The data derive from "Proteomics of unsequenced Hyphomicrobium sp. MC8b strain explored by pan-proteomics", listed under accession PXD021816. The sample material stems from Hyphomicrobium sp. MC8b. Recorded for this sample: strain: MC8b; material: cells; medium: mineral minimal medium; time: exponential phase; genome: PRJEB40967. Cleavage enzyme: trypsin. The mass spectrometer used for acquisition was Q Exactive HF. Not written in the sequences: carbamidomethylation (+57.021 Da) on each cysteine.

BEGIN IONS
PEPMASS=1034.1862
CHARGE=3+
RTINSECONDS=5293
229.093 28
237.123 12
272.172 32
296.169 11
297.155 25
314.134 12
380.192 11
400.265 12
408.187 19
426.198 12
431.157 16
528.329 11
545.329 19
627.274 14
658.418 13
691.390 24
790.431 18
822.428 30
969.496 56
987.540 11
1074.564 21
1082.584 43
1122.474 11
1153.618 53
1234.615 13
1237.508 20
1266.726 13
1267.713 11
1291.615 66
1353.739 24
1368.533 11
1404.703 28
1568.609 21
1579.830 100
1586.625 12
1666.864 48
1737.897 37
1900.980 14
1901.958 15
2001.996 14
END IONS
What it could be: {"GNGLTIDEWLTYASPESLALFMYQKPR": 0.99}
Modifications: none; Bond coverage: 15 of 26; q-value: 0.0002; Precursor neutral mass: 3099.537 Da
Peak annotations: 229.093 = b3, 272.172 = y2, 314.134 = int. SPE, 400.265 = y3, 426.198 = b5-NH3, 431.157 = int. DEW, 528.329 = y4, 691.390 = y5, 790.431 = y13++, 822.428 = y6, 969.496 = y7, 1082.584 = y8, 1153.618 = y9, 1353.739 = y11, 1579.830 = y13, 1666.864 = y14, 1737.897 = y15, 1900.980 = y16, 2001.996 = y17